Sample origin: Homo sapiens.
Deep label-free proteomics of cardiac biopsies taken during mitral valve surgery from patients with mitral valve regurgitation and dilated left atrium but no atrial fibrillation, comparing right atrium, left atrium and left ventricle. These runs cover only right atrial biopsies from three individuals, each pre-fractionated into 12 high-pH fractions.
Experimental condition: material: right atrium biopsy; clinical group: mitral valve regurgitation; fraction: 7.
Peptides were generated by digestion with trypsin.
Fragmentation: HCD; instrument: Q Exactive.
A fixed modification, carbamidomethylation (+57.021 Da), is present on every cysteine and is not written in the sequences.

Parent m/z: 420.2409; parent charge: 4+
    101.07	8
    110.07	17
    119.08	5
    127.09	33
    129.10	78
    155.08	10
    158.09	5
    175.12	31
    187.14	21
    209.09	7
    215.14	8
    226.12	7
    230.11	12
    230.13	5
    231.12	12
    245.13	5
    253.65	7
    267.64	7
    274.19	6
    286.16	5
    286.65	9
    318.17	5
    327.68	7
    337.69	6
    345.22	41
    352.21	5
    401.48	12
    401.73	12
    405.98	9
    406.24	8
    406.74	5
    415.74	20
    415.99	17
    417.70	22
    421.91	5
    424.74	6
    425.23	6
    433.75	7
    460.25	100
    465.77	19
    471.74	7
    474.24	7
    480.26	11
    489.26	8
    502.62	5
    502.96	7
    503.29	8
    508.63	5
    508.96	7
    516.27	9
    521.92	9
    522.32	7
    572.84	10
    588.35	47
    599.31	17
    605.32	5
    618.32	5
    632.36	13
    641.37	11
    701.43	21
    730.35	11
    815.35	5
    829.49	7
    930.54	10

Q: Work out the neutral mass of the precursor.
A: Neutral mass = 4 × (m/z − 1.00728) = 1676.934 Da.

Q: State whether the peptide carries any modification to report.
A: None.

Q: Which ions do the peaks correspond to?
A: y1 +R at 175.12; y2 +V at 274.19; y3 +A at 345.22; y4 +D at 460.25; y5 +K at 588.35; y6 +I at 701.43; y7 +Q at 829.49; y8 +T at 930.54; y8(2+) at 465.77; y9(2+) +L at 522.32; y10(2+) +T at 572.84; y11(2+) +H at 641.37; y13(3+) +NK at 508.63; y14(4+) +P at 405.98; b2 +GP at 155.08; b5(2+) +NKH at 267.64; b6(2+) +T at 318.17; b8(2+) +LT at 425.23; b9(2+) +Q at 489.26; y1-NH3 at 158.09; y5-NH3(2+) at 286.16; y7-H2O(2+) at 406.24; y7-NH3(2+) at 406.74; y11-H2O(2+) at 632.36; b5-H2O at 516.27; b9-H2O(2+) at 480.26; a2 at 127.09; parent-H2O(4+) at 415.74; parent-NH3(4+) at 415.99; internal TL-CO at 187.14; internal TL at 215.14; internal TQ at 230.11; imm. Q at 101.07; imm. H at 110.07; y13(3+) isotope at 508.96

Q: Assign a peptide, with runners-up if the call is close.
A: GPNKHTLTQIKDAVR
Confidence: almost certain